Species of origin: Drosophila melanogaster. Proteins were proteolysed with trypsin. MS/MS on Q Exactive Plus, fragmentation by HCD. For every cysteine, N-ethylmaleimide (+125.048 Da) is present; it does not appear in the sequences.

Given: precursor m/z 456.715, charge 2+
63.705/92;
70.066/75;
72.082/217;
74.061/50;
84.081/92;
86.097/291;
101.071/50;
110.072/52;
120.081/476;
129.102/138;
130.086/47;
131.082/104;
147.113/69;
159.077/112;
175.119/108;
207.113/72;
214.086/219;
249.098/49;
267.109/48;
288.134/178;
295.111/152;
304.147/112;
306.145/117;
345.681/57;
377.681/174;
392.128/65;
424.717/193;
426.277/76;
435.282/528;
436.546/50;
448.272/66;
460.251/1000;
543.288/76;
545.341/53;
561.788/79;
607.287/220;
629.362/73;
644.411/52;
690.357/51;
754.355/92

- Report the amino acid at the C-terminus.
  Arginine, written R.

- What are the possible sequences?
  * ASFM(ox)PTSR (99%)

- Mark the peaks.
  460.251 = y4; 120.081 = imm F; 607.287 = y5; 424.717 = precursor-CH4SO++; 288.134 = b3-H2O; 377.681 = y6++; 295.111 = internal FM(ox); 306.145 = b3; 159.077 = b2; 304.147 = y5++; 175.119 = y1; 131.082 = a2; 754.355 = y6; 543.288 = y5-CH4SO; 70.066 = imm P; 345.681 = y6-CH4SO++; 690.357 = y6-CH4SO; 74.061 = imm T

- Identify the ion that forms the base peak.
  The identity of the m/z 460.251 peak is y4: the last 4 residues (PTSR), charge 1+.

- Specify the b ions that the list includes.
  b2 and b3.

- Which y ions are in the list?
  y1, y4, y5 and y6.